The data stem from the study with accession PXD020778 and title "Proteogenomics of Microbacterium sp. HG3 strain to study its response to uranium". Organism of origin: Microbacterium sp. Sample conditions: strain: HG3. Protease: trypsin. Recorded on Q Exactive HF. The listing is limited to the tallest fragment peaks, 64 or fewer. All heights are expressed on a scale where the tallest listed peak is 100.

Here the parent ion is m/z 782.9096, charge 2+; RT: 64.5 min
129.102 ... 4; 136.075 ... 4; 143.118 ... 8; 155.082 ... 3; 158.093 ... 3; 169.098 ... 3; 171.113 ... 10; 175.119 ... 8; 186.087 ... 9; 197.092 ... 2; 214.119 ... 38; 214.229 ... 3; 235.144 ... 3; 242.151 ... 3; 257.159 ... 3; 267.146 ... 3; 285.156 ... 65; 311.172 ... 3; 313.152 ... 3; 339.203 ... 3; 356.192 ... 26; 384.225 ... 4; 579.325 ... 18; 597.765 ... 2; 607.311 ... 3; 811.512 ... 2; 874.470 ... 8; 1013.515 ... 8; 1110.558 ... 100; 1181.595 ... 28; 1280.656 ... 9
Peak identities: 175.119 = y1 | 579.325 = y5 | 1013.515 = y9 | 1110.558 = y10 | 1181.595 = y11 | 1280.656 = y12 | 214.119 = b2 | 285.156 = b3 | 384.225 = b4 | 158.093 = y1-NH3 | 197.092 = b2-NH3 | 267.146 = b3-H2O | 257.159 = a3 | 143.118 = int AV-CO | 155.082 = int PG | 169.098 = int AP | 171.113 = int AV | 186.087 = int NA | 242.151 = int AVA | 339.203 = int AVAP | 356.192 = int NAVA | 136.075 = immonium Y
Candidates:
- VNAVAPGYVDTGVFR - high
Modifications: none | Chemical formula: C71H109N19O21 | Matched intensity: 92% | Bonds covered: 7 of 14 | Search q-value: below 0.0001